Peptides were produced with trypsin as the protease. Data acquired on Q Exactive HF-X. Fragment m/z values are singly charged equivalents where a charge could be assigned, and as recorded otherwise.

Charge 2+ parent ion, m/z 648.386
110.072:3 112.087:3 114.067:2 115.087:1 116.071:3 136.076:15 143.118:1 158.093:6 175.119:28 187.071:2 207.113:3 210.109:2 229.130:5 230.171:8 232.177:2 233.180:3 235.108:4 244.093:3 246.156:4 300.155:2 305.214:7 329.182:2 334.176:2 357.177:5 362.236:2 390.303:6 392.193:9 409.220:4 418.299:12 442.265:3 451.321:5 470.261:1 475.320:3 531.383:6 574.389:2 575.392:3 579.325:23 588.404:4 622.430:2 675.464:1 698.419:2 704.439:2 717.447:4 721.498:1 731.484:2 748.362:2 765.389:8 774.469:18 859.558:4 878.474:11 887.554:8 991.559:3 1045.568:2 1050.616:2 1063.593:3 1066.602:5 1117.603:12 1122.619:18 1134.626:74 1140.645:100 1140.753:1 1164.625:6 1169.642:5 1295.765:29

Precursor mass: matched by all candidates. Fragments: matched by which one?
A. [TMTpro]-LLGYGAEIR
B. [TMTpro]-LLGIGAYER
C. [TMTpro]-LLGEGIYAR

The answer is C.

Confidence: secure, 99%
Peak assignments: y(1) = 175.119, y(2) = 246.156, y(3) = 409.220, y(5) = 579.325, y(7) = 765.389, y(8) = 878.474, b(1) = 418.299, b(2) = 531.383, b(3) = 588.404, b(4) = 717.447, b(5) = 774.469, b(6) = 887.554, b(7) = 1050.616, y(1)-NH3 = 158.093, y(2)-NH3 = 229.130, y(3)-NH3 = 392.193, y(7)-NH3 = 748.362, a(1) = 390.303, a(6) = 859.558, prec = 1295.765, internal-GEG = 244.093, internal-LGE = 300.155, internal-GIY = 334.176, internal-LGEG = 357.177, imm. R-NH3 = 112.087, imm. Y = 136.076, cleaved tag = 305.214